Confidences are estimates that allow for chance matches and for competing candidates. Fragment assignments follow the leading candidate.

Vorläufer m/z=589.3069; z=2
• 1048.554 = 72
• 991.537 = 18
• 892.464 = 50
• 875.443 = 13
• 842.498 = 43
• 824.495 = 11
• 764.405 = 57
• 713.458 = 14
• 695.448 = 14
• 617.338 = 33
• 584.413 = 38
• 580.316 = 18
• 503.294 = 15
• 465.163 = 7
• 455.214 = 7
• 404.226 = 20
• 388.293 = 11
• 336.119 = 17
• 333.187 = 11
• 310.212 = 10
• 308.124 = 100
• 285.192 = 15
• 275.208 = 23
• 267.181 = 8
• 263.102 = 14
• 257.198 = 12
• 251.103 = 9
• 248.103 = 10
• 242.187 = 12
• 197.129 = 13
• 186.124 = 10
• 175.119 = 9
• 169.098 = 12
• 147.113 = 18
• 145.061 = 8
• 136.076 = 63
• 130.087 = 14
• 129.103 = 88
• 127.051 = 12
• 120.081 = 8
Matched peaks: 129.103 (y1-H2O); 130.087 (y1-NH3); 136.076 (Y immonium); 145.061 (a1); 147.113 (y1); 197.129 (internal-PV); 242.187 (internal-IK); 257.198 (y2-H2O); 275.208 (y2); 308.124 (a2); 310.212 (internal-PVI); 336.119 (b2); 388.293 (y3); 455.214 (internal-EEPV); 465.163 (b3); 584.413 (y5); 695.448 (y6-H2O); 713.458 (y6); 824.495 (y7-H2O); 842.498 (y7)
Interpretation: (+57.02)-DYEEPVIKK (possible, 60%) / D(+57.02)YEEPVIKK (unlikely, 10%) / anything else (unlikely, 30%)
The site of the modification is ambiguous.
Precursor neutral mass: 1176.599 Da

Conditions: Organism of origin: Clostridioides difficile 630. Recorded for this sample: strain: 630; material: spores; extract: total spore proteins, urea 8 M. Proteins were proteolysed with trypsin. The instrument in this experiment was Q Exactive HF; ions were fragmented by HCD.